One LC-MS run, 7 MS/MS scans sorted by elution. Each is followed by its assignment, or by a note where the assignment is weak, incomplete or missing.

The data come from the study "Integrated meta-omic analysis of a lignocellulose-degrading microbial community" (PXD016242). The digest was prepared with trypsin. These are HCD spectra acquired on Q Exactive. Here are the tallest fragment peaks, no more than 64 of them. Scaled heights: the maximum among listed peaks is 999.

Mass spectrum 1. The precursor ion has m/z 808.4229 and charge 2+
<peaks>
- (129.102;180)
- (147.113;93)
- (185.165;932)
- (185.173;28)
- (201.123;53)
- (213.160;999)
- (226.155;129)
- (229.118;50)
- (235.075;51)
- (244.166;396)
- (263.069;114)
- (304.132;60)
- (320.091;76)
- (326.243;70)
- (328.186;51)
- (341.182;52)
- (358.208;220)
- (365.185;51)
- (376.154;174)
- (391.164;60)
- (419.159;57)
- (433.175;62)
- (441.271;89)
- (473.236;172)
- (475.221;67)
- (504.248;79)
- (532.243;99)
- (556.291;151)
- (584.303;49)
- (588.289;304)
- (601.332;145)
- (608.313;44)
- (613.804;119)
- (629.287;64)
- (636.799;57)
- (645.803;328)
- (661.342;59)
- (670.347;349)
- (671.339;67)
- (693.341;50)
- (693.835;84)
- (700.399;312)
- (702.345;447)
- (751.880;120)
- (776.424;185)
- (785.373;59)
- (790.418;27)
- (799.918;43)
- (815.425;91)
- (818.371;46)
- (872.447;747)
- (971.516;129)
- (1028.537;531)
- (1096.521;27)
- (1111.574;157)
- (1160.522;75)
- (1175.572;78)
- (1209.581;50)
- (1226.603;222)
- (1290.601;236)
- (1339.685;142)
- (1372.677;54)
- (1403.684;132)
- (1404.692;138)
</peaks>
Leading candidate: IVLN(deam)M(ox)GVGDVKDNPK
Certainty: almost certain, 99%
Residues whose order the peaks leave open: none
Marked peaks: 129.102 -> y1-H2O | 147.113 -> y1 | 185.165 -> a2 | 201.123 -> internal LN(deam)-CO | 213.160 -> b2 | 226.155 -> y2-H2O | 229.118 -> internal LN(deam) | 235.075 -> internal N(deam)M(ox)-CO | 244.166 -> y2 | 263.069 -> internal N(deam)M(ox) | 304.132 -> internal M(ox)GV | 320.091 -> internal N(deam)M(ox)G | 326.243 -> b3 | 328.186 -> internal VLN(deam) | 341.182 -> y3-NH3 | 358.208 -> y3 | 376.154 -> internal LN(deam)M(ox) | 419.159 -> internal N(deam)M(ox)GV | 433.175 -> internal LN(deam)M(ox)G | 441.271 -> b4 | 473.236 -> y4 | 475.221 -> internal VLN(deam)M(ox) | 556.291 -> y11-CH4SO^2 | 584.303 -> y5-NH3 | 588.289 -> y11^2 | 601.332 -> y5 | 613.804 -> y12-CH4SO^2 | 636.799 -> y12-H2O^2 | 645.803 -> y12^2 | 670.347 -> y13-CH4SO^2 | 693.341 -> y13-H2O^2 | 693.835 -> y13-NH3^2 | 700.399 -> y6 | 702.345 -> y13^2 | 751.880 -> y14^2 | 776.424 -> prec-CH4SO^2 | 815.425 -> y7 | 872.447 -> y8 | 971.516 -> y9 | 1028.537 -> y10 | 1111.574 -> y11-CH4SO | 1175.572 -> y11 | 1226.603 -> y12-CH4SO | 1290.601 -> y12 | 1339.685 -> y13-CH4SO | 1372.677 -> b13 | 1403.684 -> y13 | 1404.692 -> y13 M+1

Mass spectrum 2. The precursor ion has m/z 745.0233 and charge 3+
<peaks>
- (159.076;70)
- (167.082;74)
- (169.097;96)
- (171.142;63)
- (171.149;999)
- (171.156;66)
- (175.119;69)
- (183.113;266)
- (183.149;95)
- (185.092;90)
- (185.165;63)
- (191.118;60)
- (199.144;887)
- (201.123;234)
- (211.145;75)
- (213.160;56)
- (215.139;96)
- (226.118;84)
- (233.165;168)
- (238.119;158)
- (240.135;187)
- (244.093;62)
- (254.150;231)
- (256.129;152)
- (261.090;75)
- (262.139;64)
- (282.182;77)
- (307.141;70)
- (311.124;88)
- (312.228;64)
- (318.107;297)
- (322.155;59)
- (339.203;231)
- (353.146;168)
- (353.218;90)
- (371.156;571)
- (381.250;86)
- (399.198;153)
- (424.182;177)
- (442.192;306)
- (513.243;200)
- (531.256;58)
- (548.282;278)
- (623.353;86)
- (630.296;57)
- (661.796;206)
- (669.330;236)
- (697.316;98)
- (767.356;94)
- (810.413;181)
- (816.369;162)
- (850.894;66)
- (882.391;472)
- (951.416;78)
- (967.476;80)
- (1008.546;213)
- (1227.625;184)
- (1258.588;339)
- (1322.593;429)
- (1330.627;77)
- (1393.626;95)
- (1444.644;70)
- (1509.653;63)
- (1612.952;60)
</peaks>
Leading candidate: VVISAPSADAPM(diox)FVM(ox)GVNHDK
Certainty: highly likely, 85%
Residues whose order the peaks leave open: S4-A5, P6-D9, M12-V14, G16-V17, D20-K21
Marked peaks: 159.076 -> internal SA | 167.082 -> internal PS-H2O | 169.097 -> internal AP | 171.149 -> a2 | 183.113 -> internal IS-H2O | 185.092 -> internal PS | 185.165 -> internal VI-CO | 199.144 -> b2 | 201.123 -> internal IS | 213.160 -> internal VI | 238.119 -> internal SAP-H2O | 256.129 -> internal SAP | 261.090 -> internal PM(diox) | 262.139 -> y2 | 312.228 -> b3 | 371.156 -> internal PSAD | 381.250 -> b4-H2O | 399.198 -> y3 | 442.192 -> internal PSADA | 513.243 -> y4 | 661.796 -> y11^2 | 669.330 -> y6 | 697.316 -> y12^2 | 816.369 -> y7 | 882.391 -> y16^2 | 1008.546 -> b11 | 1258.588 -> y11-CH4SO | 1322.593 -> y11 | 1393.626 -> y12 | 1444.644 -> y13-CH4SO

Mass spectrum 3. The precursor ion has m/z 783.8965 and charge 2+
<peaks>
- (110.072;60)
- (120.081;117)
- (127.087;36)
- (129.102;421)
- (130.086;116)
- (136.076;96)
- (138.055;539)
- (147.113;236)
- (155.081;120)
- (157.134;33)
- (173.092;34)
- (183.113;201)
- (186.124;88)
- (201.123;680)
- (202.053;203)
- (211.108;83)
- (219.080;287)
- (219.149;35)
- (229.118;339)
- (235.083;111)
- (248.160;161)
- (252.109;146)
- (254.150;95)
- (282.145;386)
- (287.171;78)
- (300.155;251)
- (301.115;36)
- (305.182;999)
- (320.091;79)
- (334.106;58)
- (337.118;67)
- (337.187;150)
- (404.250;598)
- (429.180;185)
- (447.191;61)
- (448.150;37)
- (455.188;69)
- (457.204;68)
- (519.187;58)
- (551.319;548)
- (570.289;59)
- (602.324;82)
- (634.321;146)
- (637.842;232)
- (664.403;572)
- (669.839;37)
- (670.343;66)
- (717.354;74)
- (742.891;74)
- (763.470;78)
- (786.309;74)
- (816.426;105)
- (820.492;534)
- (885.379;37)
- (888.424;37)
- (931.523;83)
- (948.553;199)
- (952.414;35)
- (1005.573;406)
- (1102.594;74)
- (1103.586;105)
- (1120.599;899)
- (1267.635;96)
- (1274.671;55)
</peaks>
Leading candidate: EVAM(ox)N(deam)GQGVLFVGTK
Certainty: almost certain, 99%
Residues whose order the peaks leave open: E1-V2
Marked peaks: 120.081 -> imm. F | 129.102 -> y1-H2O | 130.086 -> y1-NH3 | 147.113 -> y1 | 201.123 -> a2 | 211.108 -> b2-H2O | 219.080 -> internal AM(ox) | 229.118 -> b2 | 248.160 -> y2 | 282.145 -> b3-H2O | 287.171 -> y3-H2O | 300.155 -> b3 | 301.115 -> internal N(deam)GQ | 305.182 -> y3 | 320.091 -> internal M(ox)N(deam)G | 334.106 -> internal AM(ox)N(deam) | 404.250 -> y4 | 429.180 -> b4-H2O | 447.191 -> b4 | 448.150 -> internal M(ox)N(deam)GQ | 551.319 -> y5 | 602.324 -> y12-CH4SO^2 | 634.321 -> y12^2 | 637.842 -> y13-CH4SO^2 | 664.403 -> y6 | 669.839 -> y13^2 | 763.470 -> y7 | 786.309 -> b8-H2O | 820.492 -> y8 | 885.379 -> b9-H2O | 931.523 -> y9-NH3 | 948.553 -> y9 | 1005.573 -> y10 | 1102.594 -> y11-H2O | 1120.599 -> y11 | 1267.635 -> y12 | 1274.671 -> y13-CH4SO

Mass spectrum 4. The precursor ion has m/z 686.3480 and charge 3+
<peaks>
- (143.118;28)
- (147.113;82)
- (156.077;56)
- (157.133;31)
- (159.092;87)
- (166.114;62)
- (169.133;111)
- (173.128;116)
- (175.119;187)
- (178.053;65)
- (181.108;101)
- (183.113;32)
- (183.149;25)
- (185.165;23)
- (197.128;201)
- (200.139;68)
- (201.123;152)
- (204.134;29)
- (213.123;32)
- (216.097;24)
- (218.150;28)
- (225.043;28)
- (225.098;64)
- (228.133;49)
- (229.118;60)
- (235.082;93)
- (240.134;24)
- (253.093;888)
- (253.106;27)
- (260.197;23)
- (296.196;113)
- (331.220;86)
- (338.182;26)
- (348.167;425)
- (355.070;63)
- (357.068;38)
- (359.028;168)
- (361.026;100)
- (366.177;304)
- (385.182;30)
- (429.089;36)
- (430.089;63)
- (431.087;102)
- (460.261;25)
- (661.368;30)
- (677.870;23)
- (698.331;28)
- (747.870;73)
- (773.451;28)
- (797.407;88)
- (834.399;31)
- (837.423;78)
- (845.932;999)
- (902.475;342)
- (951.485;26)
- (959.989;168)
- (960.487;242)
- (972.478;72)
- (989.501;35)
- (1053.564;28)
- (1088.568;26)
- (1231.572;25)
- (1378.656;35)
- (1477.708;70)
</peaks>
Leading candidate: HDIPVVFC(cam)VGETLEERR as its M+1 isotope
Certainty: almost certain, 99%
Residues whose order the peaks leave open: F7-C8, G10-E14
Marked peaks: 166.114 -> y2^2 | 169.133 -> internal PV-CO | 175.119 -> y1 | 197.128 -> internal PV | 201.123 -> internal DI-CO | 225.098 -> a2 | 229.118 -> internal DI | 235.082 -> b2-H2O | 253.093 -> b2 | 296.196 -> internal PVV | 331.220 -> y2 | 338.182 -> a3 | 348.167 -> b3-H2O | 366.177 -> b3 | 460.261 -> y3 | 661.368 -> b6 | 698.331 -> y11^2 | 747.870 -> y12^2 | 797.407 -> y13^2 | 837.423 -> y14-NH3^2 | 845.932 -> y14^2 | 902.475 -> y15^2 | 959.989 -> y16^2 | 960.487 -> y16^2 M+1 | 972.478 -> y8-NH3 | 989.501 -> y8 | 1088.568 -> y9 | 1231.572 -> y10-NH3 | 1477.708 -> y12-NH3

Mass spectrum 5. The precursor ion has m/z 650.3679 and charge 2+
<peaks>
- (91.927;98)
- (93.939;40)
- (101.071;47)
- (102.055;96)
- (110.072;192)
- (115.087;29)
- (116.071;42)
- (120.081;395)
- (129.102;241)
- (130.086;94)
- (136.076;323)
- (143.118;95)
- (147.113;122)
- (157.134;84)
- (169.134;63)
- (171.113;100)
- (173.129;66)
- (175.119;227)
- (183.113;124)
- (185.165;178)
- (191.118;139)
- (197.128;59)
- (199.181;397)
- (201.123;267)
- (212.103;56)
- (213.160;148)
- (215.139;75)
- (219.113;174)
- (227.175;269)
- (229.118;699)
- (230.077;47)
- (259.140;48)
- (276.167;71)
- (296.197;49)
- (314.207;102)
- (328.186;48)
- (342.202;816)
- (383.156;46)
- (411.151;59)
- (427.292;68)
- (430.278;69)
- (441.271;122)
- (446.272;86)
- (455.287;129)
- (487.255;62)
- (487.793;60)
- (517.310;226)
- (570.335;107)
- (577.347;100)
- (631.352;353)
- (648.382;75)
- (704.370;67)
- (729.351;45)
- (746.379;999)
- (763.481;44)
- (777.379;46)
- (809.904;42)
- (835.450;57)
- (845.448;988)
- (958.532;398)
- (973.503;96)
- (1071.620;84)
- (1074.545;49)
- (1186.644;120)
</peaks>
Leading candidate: IDILVN(deam)NAGITR
Certainty: almost certain, 98%
Residues whose order the peaks leave open: G9-I10
Marked peaks: 143.118 -> internal GI-CO | 171.113 -> internal GI | 175.119 -> y1 | 185.165 -> internal LV-CO | 197.128 -> internal IT-H2O | 199.181 -> internal IL-CO | 201.123 -> a2 | 213.160 -> internal LV | 215.139 -> internal IT | 227.175 -> internal IL | 229.118 -> b2 | 230.077 -> internal N(deam)N | 259.140 -> y2-NH3 | 276.167 -> y2 | 314.207 -> a3 | 328.186 -> internal LVN(deam) | 342.202 -> b3 | 427.292 -> a4 | 441.271 -> internal DILV | 446.272 -> y4 | 455.287 -> b4 | 517.310 -> y5 | 631.352 -> y6 | 729.351 -> y7-NH3 | 746.379 -> y7 | 845.448 -> y8 | 958.532 -> y9 | 1071.620 -> y10 | 1186.644 -> y11

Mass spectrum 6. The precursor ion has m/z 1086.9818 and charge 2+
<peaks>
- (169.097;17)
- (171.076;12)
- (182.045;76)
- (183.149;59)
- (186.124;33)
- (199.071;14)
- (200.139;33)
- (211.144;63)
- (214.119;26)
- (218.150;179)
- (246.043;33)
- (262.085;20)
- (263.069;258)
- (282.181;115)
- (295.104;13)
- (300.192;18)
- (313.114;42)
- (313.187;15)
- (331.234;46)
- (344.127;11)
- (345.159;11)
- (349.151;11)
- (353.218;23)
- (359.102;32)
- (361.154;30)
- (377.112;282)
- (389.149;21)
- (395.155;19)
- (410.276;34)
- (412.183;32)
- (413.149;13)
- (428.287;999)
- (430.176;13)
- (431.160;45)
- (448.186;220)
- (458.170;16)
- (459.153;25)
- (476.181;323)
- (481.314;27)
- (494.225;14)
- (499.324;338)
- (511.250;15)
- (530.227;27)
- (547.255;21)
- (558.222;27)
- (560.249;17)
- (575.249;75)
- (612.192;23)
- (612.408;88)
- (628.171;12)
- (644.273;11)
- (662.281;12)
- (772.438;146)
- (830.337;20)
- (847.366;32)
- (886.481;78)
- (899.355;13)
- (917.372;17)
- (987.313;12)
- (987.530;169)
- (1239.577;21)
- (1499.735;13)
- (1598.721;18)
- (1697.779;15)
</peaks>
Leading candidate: DM(ox)NVVSNASC(triox)TTNC(cam)LAPLAK
Certainty: highly likely, 90%
Residues whose order the peaks leave open: D1-M2, N7-A8, C10-T11, A19-K20
Marked peaks: 169.097 -> internal AP | 183.149 -> internal PL-CO | 186.124 -> internal NV-CO | 199.071 -> b2-CH4SO | 200.139 -> y2-H2O | 211.144 -> internal PL | 214.119 -> internal NV | 218.150 -> y2 | 262.085 -> internal M(ox)N | 263.069 -> b2 | 282.181 -> internal LAP | 313.114 -> b3-CH4SO | 313.187 -> internal NVV | 331.234 -> y3 | 345.159 -> internal C(cam)LA | 353.218 -> internal APLA | 359.102 -> b3-H2O | 361.154 -> internal M(ox)NV | 377.112 -> b3 | 410.276 -> y4-H2O | 412.183 -> b4-CH4SO | 428.287 -> y4 | 448.186 -> a4 | 458.170 -> b4-H2O | 459.153 -> b4-NH3 | 476.181 -> b4 | 499.324 -> y5 | 511.250 -> b5-CH4SO | 547.255 -> a5 | 558.222 -> b5-NH3 | 575.249 -> b5 | 612.408 -> y6 | 644.273 -> b6-H2O | 662.281 -> b6 | 772.438 -> y7 | 830.337 -> b8-NH3 | 847.366 -> b8 | 886.481 -> y8 | 917.372 -> b9-NH3 | 987.530 -> y9 | 1239.577 -> y11 | 1598.721 -> y15 | 1697.779 -> y16

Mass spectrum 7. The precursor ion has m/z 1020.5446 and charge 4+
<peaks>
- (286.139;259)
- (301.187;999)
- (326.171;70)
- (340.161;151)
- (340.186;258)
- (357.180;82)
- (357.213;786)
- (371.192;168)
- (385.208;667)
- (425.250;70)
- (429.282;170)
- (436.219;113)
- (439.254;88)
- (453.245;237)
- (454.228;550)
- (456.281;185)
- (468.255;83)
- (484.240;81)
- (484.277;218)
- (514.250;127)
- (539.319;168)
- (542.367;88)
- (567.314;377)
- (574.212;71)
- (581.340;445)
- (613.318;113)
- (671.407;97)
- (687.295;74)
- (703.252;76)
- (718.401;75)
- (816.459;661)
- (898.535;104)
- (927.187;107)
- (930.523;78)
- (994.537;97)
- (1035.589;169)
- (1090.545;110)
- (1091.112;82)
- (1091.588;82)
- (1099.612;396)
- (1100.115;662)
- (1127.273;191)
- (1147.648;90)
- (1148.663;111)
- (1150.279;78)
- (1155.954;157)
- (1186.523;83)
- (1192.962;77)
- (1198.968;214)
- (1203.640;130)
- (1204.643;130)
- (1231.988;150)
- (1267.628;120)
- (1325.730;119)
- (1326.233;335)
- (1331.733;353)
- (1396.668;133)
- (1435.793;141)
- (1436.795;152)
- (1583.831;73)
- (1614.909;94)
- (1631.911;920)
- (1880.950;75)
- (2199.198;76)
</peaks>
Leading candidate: VGDIVESGENADIKPGNALPLENIPVGTEIHNIELKPGK as its M+2 isotope
Certainty: about even, 60%
Next best: VGDIVESGENADIKPGN(deam)ALPLENIPVGTEIHNIELKPGK as its M+1 isotope [less likely, 20%]; VGDIVESGENADIKPGNALPLEN(deam)IPVGTEIHNIELKPGK as its M+1 isotope [less likely, 5%]
The extra dalton could be deamidation or an isotope peak.
Marked peaks (best match): 286.139 -> internal GDI | 301.187 -> y3 | 340.161 -> internal PGNA | 340.186 -> internal PLE | 357.213 -> a4 | 385.208 -> b4 | 429.282 -> y4 | 453.245 -> internal PGNAL | 454.228 -> internal PLEN | 456.281 -> a5 | 484.240 -> internal PVGTE | 484.277 -> b5 | 542.367 -> y5 | 567.314 -> internal PLENI | 613.318 -> b6 | 671.407 -> y6 | 718.401 -> y13^2 | 816.459 -> y15^2 | 898.535 -> y8 | 994.537 -> y18^2 | 1035.589 -> y9 | 1099.612 -> y20^2 | 1100.115 -> y20^2 M+1 | 1147.648 -> y21-NH3^2 | 1186.523 -> b12 | 1325.730 -> y25^2 | 1326.233 -> y25^2 M+1 | 1435.793 -> y13 | 1436.795 -> y13 M+1 | 1631.911 -> y15